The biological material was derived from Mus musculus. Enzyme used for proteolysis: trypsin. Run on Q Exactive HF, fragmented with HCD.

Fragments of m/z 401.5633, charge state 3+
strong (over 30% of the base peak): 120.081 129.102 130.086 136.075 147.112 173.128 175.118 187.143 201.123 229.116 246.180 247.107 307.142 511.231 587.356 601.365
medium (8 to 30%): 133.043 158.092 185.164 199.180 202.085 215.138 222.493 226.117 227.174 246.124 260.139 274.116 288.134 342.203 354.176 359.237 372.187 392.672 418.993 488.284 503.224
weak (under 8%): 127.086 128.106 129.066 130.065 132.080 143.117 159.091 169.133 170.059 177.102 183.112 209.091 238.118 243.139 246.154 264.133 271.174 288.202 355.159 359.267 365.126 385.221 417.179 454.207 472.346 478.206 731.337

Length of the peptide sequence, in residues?
10 residues long.

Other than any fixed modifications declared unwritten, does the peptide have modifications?
No modification to report.

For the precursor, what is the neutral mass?
It is 1201.668 Da, since (m/z − 1.00728) × 3 gives that value.

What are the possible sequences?
NKEMLDILVK
Probability: 99%

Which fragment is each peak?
[(147.112, "y1+"), (246.180, "y2+"), (359.267, "y3+"), (472.346, "y4+"), (372.187, "b3+"), (503.224, "b4+"), (731.337, "b6+"), (129.102, "y1-H2O+"), (130.086, "y1-NH3+"), (226.117, "b2-NH3+"), (354.176, "b3-H2O+"), (355.159, "b3-NH3+")]

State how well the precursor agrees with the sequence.
The theoretical m/z is 401.5653, which gives an error of -5.0 ppm.

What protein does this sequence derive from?
Rho GTPase-activating protein 10 (Arhgap10, Q6Y5D8), residues 506 to 515.

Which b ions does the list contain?
b3, b4 and b6.